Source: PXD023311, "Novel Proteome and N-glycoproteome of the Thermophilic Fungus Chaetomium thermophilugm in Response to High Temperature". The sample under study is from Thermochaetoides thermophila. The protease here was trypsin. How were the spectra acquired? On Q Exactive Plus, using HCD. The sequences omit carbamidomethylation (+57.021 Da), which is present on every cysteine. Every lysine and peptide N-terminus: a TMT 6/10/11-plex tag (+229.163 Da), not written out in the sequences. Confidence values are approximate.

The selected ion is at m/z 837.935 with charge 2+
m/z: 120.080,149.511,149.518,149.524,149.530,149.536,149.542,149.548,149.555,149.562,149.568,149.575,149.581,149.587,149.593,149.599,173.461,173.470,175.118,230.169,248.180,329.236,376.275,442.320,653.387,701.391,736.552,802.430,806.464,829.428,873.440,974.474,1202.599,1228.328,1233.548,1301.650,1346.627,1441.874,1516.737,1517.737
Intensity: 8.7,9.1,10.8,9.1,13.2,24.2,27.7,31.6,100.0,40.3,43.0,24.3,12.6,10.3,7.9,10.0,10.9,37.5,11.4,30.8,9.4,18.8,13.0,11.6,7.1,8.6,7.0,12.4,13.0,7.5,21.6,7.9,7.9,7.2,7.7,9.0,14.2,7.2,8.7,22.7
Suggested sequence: VINMDGDVEVAQR, very strong
PTMs: only the fixed ones | Molecular formula: C67[13C]4H120N19[15N]O24S | Matched intensity: 24% | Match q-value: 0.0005 | From protein: Putative chaperone binding protein (CTHT_0043630, G0S8W2) | Residues: 45-57 | Organism: Chaetomium thermophilum | Neutral mass: 1673.855 Da | Order not fixed by the main ion series: N3-D5, G6-D7, V8-E9, A11-Q12
Assignments: {"whole tag": 230.17, "y8": 873.44, "b1": 329.24, "y12": 1346.63, "b5": 802.43, "b2": 442.32, "y1": 175.12, "b10": 1301.65, "y6": 701.39, "b7": 974.47, "b9": 1202.60, "y11": 1233.55, "precursor-NH3++": 829.43}